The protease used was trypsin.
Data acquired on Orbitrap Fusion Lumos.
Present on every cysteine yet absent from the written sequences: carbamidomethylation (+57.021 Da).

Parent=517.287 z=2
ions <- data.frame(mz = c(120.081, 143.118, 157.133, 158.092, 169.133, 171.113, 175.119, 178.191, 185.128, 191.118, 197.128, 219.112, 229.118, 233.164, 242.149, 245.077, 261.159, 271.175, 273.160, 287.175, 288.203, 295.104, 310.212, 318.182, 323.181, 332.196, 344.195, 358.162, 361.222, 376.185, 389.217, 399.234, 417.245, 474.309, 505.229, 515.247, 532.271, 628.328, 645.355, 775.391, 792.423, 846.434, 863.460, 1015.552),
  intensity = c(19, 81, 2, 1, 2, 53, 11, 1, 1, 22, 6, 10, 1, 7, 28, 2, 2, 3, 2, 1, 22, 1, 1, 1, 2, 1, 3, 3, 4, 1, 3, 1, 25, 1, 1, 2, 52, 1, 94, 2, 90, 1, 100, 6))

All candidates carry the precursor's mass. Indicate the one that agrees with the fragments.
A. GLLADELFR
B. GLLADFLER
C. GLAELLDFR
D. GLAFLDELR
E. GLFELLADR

Best fit: D
Compare the matched b and y ions: 3 for A, 4 for B, 6 for C, 11 for D and 4 for E.

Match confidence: 99%
Ion assignments: 175.12 -> y(1)+, 288.20 -> y(2)+, 417.25 -> y(3)+, 532.27 -> y(4)+, 645.36 -> y(5)+, 323.18 -> y(5)++, 792.42 -> y(6)+, 863.46 -> y(7)+, 171.11 -> b(2)+, 242.15 -> b(3)+, 389.22 -> b(4)+, 158.09 -> y(1)-NH3+, 271.18 -> y(2)-NH3+, 399.23 -> y(3)-H2O+, 515.25 -> y(4)-NH3+, 628.33 -> y(5)-NH3+, 775.39 -> y(6)-NH3+, 846.43 -> y(7)-NH3+, 143.12 -> a(2)+, 361.22 -> a(4)+, 157.13 -> int LA-CO, 185.13 -> int LA, 191.12 -> int AF-CO, 219.11 -> int AF, 229.12 -> int LD, 233.16 -> int FL-CO, 245.08 -> int DE, 261.16 -> int FL, 332.20 -> int LAF, 358.16 -> int LDE, 376.19 -> int FLD, 505.23 -> int FLDE, 120.08 -> immonium F